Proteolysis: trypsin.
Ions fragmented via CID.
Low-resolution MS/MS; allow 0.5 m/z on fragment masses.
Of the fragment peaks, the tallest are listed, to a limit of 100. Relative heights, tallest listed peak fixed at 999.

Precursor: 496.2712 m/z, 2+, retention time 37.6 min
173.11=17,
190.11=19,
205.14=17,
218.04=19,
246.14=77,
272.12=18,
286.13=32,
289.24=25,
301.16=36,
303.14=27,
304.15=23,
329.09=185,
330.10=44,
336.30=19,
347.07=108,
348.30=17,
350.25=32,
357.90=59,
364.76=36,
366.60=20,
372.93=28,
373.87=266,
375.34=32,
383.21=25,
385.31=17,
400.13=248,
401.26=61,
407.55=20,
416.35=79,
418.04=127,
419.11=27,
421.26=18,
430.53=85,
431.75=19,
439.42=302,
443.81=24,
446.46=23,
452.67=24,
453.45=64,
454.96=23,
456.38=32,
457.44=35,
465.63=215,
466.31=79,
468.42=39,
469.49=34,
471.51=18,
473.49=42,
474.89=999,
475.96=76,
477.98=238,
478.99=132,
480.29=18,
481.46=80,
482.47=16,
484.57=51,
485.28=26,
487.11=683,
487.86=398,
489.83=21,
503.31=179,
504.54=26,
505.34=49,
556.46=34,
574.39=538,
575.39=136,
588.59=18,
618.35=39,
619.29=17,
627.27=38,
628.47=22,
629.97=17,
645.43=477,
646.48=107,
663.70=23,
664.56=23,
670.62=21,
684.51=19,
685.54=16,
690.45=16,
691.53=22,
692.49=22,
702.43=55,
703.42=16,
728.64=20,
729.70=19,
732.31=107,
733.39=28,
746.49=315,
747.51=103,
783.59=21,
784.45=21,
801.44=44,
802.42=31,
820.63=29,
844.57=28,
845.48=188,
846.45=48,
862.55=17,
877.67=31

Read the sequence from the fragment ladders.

The neutral mass calculated from the precursor m/z 496.2712 and charge 2+ is 990.528 Da.

y ions read from the C-terminal end; the starting point is water plus a proton (19.018):
y(n) 416.35: +397.33 = a gap that this step does not resolve
y(n) 503.31: +86.96 = S
y(n) 574.39: +71.08 = A
y(n) 645.43: +71.04 = A
y(n) 746.49: +101.06 = T
From the last y ion to the intact peptide (MH+): 245.05 = maybe M + N; order not shown

The b-ion series, read from the N-terminus, with a start of 1.007 (one proton):
b2 246.14: +245.13 = maybe M + N; order not shown
b3 347.07: +100.93 = T
b(n) 732.31: +385.24 = a gap that this step does not resolve
b(n) 845.48: +113.17 = L/I
From the last b ion up to MH+ less water: 128.04 = K/Q

Across the two ladders, b 732.31 to the complement of y 416.35: 156.12 = R

Putting the steps together: [gap 245.13]TAASRL(K/Q). This is not a full sequence. L = Leu or Ile.

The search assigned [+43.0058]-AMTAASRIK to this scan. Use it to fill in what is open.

[+43.0058]-AM accounts for the 245.13 gap (calc. 245.083).
The whole peptide comes to 990.528 Da, against 990.528 measured.

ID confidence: 85%
Matched peaks: 246.14 b2 | 329.09 b3-H2O | 347.07 b3 | 373.87 y7²⁺ | 400.13 b4-H2O | 401.26 b4-H2O+i | 416.35 y3 | 439.42 y8²⁺ | 487.11 prec-H2O²⁺ | 503.31 y4 | 556.46 y5-H2O | 574.39 y5 | 575.39 y5+i | 645.43 y6 | 646.48 y6+i | 732.31 b7 | 733.39 b7+i | 746.49 y7 | 747.51 y7+i | 845.48 b8 | 846.45 b8+i